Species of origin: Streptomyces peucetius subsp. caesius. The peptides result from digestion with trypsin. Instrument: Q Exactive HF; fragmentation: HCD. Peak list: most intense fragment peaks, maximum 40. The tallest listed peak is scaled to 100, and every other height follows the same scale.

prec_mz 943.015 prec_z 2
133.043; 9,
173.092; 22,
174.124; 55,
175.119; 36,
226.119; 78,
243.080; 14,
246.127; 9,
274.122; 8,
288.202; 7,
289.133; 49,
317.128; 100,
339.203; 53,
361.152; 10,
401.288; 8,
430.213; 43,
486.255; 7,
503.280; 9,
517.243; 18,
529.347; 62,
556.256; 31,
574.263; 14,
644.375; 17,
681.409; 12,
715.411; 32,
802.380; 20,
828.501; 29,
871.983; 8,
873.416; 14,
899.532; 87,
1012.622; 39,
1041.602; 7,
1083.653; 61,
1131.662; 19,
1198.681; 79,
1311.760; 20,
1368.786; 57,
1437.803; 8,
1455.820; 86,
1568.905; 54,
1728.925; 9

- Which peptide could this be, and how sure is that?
  [+57.0215]-VC[+57.0215]LSGLDAIALADQLIR (probable)

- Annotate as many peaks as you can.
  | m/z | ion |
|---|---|
| 175.119 | y1 +R |
| 288.202 | y2 +I |
| 401.288 | y3 +L |
| 529.347 | y4 +Q |
| 644.375 | y5 +D |
| 715.411 | y6 +A |
| 828.501 | y7 +L |
| 899.532 | y8 +A |
| 1012.622 | y9 +I |
| 1083.653 | y10 +A |
| 1198.681 | y11 +D |
| 1311.760 | y12 +L |
| 1368.786 | y13 +G |
| 1455.820 | y14 +S |
| 1568.905 | y15 +L |
| 1728.925 | y16 +C[+57.0215] |
| 317.128 | b2 +[+57.0215]-VC[+57.0215] |
| 430.213 | b3 +L |
| 517.243 | b4 +S |
| 574.263 | b5 +G |
| 802.380 | b7 +LD |
| 873.416 | b8 +A |
| 1437.803 | y14-H2O |
| 556.256 | b5-H2O |
| 289.133 | a2 |
| 246.127 | internal-C[+57.0215]L-CO |
| 274.122 | internal-C[+57.0215]L |
| 361.152 | internal-C[+57.0215]LS |
| 133.043 | imm(C(cam)) |

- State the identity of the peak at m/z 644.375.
  m/z 644.375 is assigned as y5, that is, the last 5 residues (DQLIR), charge 1+.